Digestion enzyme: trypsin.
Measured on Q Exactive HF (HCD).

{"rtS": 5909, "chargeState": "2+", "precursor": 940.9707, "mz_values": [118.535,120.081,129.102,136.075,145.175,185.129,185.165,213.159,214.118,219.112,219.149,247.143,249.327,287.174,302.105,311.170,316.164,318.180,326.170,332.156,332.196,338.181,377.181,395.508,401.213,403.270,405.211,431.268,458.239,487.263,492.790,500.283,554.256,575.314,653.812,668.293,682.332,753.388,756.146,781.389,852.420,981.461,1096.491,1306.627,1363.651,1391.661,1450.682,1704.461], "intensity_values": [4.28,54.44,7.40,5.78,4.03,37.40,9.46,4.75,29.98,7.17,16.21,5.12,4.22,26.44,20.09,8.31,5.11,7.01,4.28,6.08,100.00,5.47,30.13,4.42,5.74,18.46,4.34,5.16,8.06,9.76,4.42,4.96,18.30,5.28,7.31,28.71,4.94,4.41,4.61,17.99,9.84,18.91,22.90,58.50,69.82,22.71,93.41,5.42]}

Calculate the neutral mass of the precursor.
Result 1879.927 Da; calc: (m/z − 1.00728) × 2.

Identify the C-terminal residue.
Arginine, i.e. R.

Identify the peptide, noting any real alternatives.
  IAFVSGPLDEAINSEYR, 99%

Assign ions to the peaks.
338.181 y(2); 554.256 y(4); 668.293 y(5); 781.389 y(6); 852.420 y(7); 981.461 y(8); 1096.491 y(9); 1306.627 y(11); 653.812 y(11)++; 1363.651 y(12); 682.332 y(12)++; 1450.682 y(13); 185.129 b(2); 332.196 b(3); 431.268 b(4); 575.314 b(6); 500.283 b(5)-H2O; 403.270 a(4); 219.112 int AF; 219.149 int FV-CO; 247.143 int FV; 318.180 int AFV; 326.170 int PLD; 405.211 int AFVS; 120.081 imm. F; 136.075 imm. Y

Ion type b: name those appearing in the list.
b2, b3, b4 and b6.

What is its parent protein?
Catabolite control protein A (BSQ49_08320, A0A3Q8CM99, Liquorilactobacillus hordei), residues 183 to 199.